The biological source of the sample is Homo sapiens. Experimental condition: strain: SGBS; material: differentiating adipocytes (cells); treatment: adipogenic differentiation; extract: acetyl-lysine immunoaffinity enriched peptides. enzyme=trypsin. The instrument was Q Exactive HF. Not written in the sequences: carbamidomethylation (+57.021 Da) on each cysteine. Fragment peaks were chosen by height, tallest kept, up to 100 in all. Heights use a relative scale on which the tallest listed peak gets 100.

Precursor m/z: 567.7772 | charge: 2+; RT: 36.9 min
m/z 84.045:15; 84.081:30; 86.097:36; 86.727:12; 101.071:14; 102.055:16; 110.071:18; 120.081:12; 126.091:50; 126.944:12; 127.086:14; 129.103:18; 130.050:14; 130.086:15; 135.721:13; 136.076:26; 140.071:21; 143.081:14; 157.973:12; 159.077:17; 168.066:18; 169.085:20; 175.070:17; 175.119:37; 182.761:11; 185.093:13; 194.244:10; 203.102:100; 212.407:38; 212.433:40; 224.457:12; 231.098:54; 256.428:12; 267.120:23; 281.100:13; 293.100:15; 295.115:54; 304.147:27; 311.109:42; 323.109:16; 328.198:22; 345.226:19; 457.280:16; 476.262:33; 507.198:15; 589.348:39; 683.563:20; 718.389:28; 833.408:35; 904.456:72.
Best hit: TEADELMK[+42.0106]R (0.99)
Elemental formula: C46H79N13O18S | Theoretical neutral mass: 1133.5387 Da | Precursor mass error: +1.0 ppm | Cleavages seen: 7 of 8 | Protein match: Glucose-6-phosphate 1-dehydrogenase (G6PD, P11413) | Measured neutral mass: 1133.540 Da | Cleavage: one end was not made by the enzyme | Residues the ladder does not order: T1-E2
Interpreted peaks: 84.045 is imm E-H2O, 86.097 is imm L/I, 102.055 is imm E, 126.091 is imm K(ac)-NH3, 175.119 is y1, 203.102 is a2, 231.098 is b2, 328.198 is y2-NH3, 345.226 is y2, 476.262 is y3, 589.348 is y4, 718.389 is y5, 833.408 is y6, 904.456 is y7